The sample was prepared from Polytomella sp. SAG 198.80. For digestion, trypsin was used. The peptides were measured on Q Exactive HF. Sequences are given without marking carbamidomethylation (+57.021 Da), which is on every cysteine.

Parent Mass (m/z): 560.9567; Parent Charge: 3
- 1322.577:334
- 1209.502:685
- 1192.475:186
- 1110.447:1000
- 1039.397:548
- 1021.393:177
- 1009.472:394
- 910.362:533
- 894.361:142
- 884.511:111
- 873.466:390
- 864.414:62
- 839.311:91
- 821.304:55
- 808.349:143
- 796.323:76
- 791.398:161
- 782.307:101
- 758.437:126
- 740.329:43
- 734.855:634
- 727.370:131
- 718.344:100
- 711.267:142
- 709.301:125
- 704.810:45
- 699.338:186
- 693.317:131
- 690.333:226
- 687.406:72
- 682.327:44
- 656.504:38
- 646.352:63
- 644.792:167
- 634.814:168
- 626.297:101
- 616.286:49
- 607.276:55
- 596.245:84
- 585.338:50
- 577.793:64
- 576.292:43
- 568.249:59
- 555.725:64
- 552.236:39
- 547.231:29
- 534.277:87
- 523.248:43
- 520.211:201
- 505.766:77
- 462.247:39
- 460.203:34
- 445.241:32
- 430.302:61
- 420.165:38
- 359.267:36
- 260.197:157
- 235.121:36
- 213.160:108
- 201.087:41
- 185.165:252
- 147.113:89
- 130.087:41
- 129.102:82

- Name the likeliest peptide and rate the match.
  VLAENSGHDAQEAVIK, probability 0.99

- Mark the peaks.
  y1-18 (129.102), y1-17 (130.087), y1 (147.113), a2 (185.165), b2 (213.160), y2 (260.197), y3 (359.267), y4 (430.302), y9^2 (505.766), y10^2 (534.277), y11^2 (577.793), y12-17^2 (626.297), y12^2 (634.814), y6 (687.406), y13-18^2 (690.333), y13^2 (699.338), y14^2 (734.855), y7 (758.437), y15^2 (791.398), y8 (873.466)